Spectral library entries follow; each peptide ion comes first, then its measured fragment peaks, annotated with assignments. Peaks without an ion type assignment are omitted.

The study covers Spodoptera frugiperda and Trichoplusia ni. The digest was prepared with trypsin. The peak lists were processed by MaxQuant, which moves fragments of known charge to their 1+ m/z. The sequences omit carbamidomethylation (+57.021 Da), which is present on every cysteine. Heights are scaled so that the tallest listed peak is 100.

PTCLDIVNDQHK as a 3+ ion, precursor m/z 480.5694
110.072 [71.2] <imm H>
129.102 [29.4] <y1-18>
130.086 [16.0] <y1-17>
133.043 [11.8] <imm C(cam)>
147.113 [24.9] <y1>
171.113 [18.0] <a2>
199.108 [12.5] <b2>
266.161 [23.9] <y2-18>
284.172 [35.8] <y2>
341.128 [22.7] <b3-18>
358.134 [7.9] <int NDQ>
359.138 [30.8] <b3>
389.149 [40.6] <int CLD>
394.220 [10.2] <y3-18>
395.203 [16.4] <y3-17>
412.231 [9.0] <y3>
472.220 [12.7] <b4>
490.195 [12.1] <int TCLD>
495.195 [9.2] <int NDQH>
527.258 [14.4] <y4>
569.239 [10.6] <b5-18>
587.249 [100.0] <b5>
624.275 [18.5] <y5-17>
641.300 [53.0] <y5>
700.335 [9.7] <b6>
740.368 [22.4] <y6>
Match confidence: 0.99

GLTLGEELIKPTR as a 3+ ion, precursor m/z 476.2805
143.118 [100.0] <a2>
159.076 [9.3] <int GE-28>
171.113 [31.4] <b2>
175.119 [16.0] <y1>
187.071 [25.9] <int GE>
187.144 [69.2] <int LT-28>
197.128 [6.7] <int LT-18>
215.139 [15.4] <int LT>
226.154 [4.3] <int KP>
242.186 [3.0] <int IK>
243.133 [4.1] <int EL>
254.150 [17.2] <b3-18>
272.160 [15.9] <b3>
300.155 [3.8] <int LGE>
316.114 [24.9] <int GEE>
339.239 [11.1] <int IKP>
356.191 [4.8] <y3-17>
373.219 [53.7] <y3>
401.203 [5.1] <int TLGE>
429.197 [14.5] <int LGEE>
501.314 [54.5] <y4>
614.398 [43.6] <y5>
682.335 [2.7] <b7-18>
727.481 [32.7] <y6>
795.425 [2.7] <b8-18>
838.514 [8.2] <y7-18>
856.524 [33.0] <y7>
967.563 [6.9] <y8-18>
985.566 [10.6] <y8>
1024.581 [4.4] <y9-18>
1042.588 [100.0] <y9>
1155.671 [20.1] <y10>
1256.719 [6.1] <y11>
Match confidence: 0.99

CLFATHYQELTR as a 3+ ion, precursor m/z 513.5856
110.072 [90.4] <imm H>
120.081 [100.0] <imm F>
133.043 [19.5] <a1>
136.076 [38.5] <imm Y>
158.093 [9.4] <y1-17>
175.119 [57.1] <y1>
246.127 [65.1] <a2>
389.251 [6.9] <y3>
518.294 [8.7] <y4>
646.353 [19.9] <y5>
809.415 [48.6] <y6>
946.474 [39.2] <y7>
1047.522 [17.4] <y8>
1118.557 [7.8] <y9>
1265.629 [9.7] <y10>
Match confidence: 0.99